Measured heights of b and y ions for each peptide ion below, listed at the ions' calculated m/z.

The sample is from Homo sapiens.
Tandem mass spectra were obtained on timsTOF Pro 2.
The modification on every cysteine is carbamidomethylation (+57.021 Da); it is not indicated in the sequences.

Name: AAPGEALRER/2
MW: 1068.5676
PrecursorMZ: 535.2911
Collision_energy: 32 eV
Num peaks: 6
240.134 47 b3
497.235 69 b6
773.426 55 y6
830.448 22 y7
895.463 100 b9
927.501 53 y8

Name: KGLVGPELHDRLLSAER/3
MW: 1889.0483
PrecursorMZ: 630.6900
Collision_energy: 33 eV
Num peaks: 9
299.208 89 b3
398.276 21 b4
422.754 67 y7(2+)
605.339 22 y10(2+)
718.386 9 y12(2+)
746.897 100 y13(2+)
796.431 33 y14(2+)
858.476 28 b16(2+)
881.484 52 y16(2+)

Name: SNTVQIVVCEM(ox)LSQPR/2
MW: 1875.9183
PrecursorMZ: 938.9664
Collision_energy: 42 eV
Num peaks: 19
272.172 54 y2
303.130 39 b3
400.230 14 y3
402.198 28 b4
487.262 12 y4
530.257 59 b5
600.346 100 y5
643.341 29 b6
742.409 12 b7
747.382 12 y6
841.478 52 b8
876.424 12 y7
1036.455 53 y8
1135.523 13 y9
1234.592 12 y10
1277.586 49 b11
1347.676 42 y11
1390.671 37 b12
1475.734 27 y12

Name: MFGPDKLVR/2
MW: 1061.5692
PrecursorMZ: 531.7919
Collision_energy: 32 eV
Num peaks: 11
274.187 47 y2
279.116 21 b2
387.271 49 y3
515.366 94 y4
548.217 18 b5
630.393 39 y5
676.312 11 b6
727.446 66 y6
784.468 100 y7
789.396 30 b7
931.536 65 y8

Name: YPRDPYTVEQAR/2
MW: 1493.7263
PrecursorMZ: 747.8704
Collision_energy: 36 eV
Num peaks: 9
374.215 67 y3
417.224 100 b3
503.257 38 y4
532.251 81 b4
792.367 45 b6
893.415 36 b7
963.489 64 y8
1078.516 41 y9
1320.622 43 b11